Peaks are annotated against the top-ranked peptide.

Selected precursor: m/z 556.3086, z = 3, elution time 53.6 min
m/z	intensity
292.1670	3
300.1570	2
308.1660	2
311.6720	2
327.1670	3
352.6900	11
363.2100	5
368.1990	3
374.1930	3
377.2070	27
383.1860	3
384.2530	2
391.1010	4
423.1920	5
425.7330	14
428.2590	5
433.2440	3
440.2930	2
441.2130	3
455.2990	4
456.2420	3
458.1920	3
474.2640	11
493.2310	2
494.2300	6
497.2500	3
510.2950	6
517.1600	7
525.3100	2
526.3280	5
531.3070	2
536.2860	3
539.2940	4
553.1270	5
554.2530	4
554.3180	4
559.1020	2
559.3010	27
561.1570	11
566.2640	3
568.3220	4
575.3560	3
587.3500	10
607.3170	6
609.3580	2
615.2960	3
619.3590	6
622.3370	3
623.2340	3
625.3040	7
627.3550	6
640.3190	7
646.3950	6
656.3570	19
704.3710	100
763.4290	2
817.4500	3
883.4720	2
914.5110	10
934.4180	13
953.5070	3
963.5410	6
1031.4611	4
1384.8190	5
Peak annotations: y6 704.3710, b7^2 377.2070, b5 559.3010, b6 656.3570, b8^2 425.7330, y6^2 352.6900, y8 914.5110, b9 963.5410, y5 607.3170, b4 428.2590, internal PARVD 539.2940, internal PPP 292.1670, b7-H2O^2 368.1990, y7 817.4500, y4 536.2860, a5 531.3070
Top candidate: SLARMPPPLPARVDF
Conf.: 0.99
PTMs: none
Elemental formula: C76H123N21O19S
Bond coverage: 8 of 14
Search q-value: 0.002
Protein: Glial fibrillary acidic protein (Cadr_000019499, A0A5N4D3W8)
Residues: 67-81
Protein's organism: Camelus dromedarius
Residues the ladder does not order: S1-R4, R12-F15

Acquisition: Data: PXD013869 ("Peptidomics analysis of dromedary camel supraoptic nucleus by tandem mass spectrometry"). The sample analysed here came from Camelus dromedarius. Experimental condition: run type: fraction series; material: supraoptic nucleus; setting: winter; extract: aqueous 2,5-dihydroxybenzoic acid extract, C18 HPLC fraction. No enzymatic digestion preceded the measurement of these peptides. Data acquired on impact HD.